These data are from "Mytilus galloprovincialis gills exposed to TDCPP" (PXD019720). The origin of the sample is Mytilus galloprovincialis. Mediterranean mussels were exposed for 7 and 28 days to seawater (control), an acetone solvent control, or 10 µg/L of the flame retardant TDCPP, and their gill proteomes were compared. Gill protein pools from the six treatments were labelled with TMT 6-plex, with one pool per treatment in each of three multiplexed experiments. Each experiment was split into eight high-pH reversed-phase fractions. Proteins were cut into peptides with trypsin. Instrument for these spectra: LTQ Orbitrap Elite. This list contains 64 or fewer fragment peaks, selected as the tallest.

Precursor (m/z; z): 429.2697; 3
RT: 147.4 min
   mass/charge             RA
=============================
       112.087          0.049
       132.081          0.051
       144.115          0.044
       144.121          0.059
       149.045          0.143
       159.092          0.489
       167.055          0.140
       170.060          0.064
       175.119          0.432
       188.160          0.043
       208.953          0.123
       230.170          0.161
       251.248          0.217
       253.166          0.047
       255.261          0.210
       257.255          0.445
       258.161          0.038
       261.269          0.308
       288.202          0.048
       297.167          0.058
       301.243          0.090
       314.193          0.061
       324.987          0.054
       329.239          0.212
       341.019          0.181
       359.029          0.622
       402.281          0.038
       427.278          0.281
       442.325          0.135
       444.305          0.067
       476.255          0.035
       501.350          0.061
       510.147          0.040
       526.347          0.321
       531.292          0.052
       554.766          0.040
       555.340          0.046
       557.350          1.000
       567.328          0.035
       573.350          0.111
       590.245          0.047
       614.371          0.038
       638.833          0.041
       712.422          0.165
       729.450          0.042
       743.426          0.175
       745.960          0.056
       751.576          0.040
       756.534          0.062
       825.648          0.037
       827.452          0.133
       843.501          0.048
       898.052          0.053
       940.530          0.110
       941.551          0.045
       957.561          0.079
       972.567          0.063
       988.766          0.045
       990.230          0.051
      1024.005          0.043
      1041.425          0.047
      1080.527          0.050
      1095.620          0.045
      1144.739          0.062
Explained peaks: 175.119 -> y1 +R, 444.305 -> y3 +LR, 729.450 -> y5 +WV, 957.561 -> y7 +LD, 329.239 -> b1 +[TMT6plex]-V, 442.325 -> b2 +L, 557.350 -> b3 +D, 743.426 -> b4 +W, 314.193 -> y2-NH3, 427.278 -> y3-NH3, 526.347 -> y4-NH3, 712.422 -> y5-NH3, 827.452 -> y6-NH3, 940.530 -> y7-NH3, 301.243 -> a1, 555.340 -> int. WVLR, 112.087 -> imm R-NH3, 159.092 -> imm W, 230.170 -> intact tag
Call: [TMT6plex]-VLDWVLRR
Confidence in the match: 99%
Modified residues: a TMT 6/10/11-plex tag on the N-terminus
Calculated mass: 1284.7869 Da
Mass error: +0.3 ppm
Matched intensity: 49%
Cleavages seen: 6 of 7
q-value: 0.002
Protein match: phosphoenolpyruvate carboxykinase (GTP) (MGAL_10B018446, A0A8B6CG53)
Residues: 558-565
Species: Mytilus galloprovincialis
Measured neutral mass: 1284.787 Da
Residues the ladder does not order: L6-R7